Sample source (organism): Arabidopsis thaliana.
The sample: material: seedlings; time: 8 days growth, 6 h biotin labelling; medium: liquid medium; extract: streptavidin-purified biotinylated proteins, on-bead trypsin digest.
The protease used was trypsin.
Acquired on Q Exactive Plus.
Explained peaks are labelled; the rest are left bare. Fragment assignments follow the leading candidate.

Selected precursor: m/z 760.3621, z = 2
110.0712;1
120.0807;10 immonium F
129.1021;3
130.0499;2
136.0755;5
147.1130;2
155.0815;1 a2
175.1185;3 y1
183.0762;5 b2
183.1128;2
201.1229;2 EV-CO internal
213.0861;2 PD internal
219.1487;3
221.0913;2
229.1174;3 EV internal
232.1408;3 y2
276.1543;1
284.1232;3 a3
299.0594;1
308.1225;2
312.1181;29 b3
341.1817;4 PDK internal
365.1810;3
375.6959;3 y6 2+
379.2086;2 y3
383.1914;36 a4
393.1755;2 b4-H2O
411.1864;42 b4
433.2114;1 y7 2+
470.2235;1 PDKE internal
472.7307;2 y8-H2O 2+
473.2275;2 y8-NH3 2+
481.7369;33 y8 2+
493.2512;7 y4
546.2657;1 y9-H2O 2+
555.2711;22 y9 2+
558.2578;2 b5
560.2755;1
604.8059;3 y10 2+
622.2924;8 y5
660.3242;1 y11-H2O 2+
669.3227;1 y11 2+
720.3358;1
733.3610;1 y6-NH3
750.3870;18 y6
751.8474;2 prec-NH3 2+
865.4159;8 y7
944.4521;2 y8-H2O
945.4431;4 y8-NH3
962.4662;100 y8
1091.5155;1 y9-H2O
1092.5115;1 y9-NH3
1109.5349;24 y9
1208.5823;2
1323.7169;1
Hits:
- (-17.03)-QAEVFPDKENFGR: near certain
Formula: C68H98N18O22; Precursor mass error: -0.4 ppm; Intensity explained: 92%; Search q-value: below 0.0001; Neutral mass: 1518.710 Da